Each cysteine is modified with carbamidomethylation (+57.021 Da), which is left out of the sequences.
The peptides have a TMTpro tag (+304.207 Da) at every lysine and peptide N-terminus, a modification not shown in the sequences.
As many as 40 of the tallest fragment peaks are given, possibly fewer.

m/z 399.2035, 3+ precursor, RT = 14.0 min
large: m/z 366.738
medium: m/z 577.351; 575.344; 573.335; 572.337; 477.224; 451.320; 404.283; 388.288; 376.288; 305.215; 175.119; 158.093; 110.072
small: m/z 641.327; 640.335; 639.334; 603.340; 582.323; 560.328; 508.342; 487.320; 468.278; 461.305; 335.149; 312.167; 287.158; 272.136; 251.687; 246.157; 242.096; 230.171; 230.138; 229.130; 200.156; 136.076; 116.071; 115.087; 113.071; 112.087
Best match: YNHGNMR
Match confidence: probable
Elemental formula: C44[13C]7H79N15[15N]2O14S
Monoisotopic mass: 1194.5889 Da
Precursor error: -0.2 ppm
Explained intensity: 28%
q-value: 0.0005
Order not shown by the fragments: G4-M6
Matched peaks:
175.119: y1
477.224: y4
468.278: b1
582.323: b2
158.093: y1-NH3
110.072: immonium H
112.087: immonium R-NH3
136.076: immonium Y
305.215: tag ion

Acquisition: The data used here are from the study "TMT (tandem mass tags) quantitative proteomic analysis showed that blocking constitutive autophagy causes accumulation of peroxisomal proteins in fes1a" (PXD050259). The sample material stems from Arabidopsis thaliana. Sample conditions: material: seedlings; medium: MS solid medium. Digestion: trypsin. Precursors were fragmented using HCD; instrument: Q Exactive HF.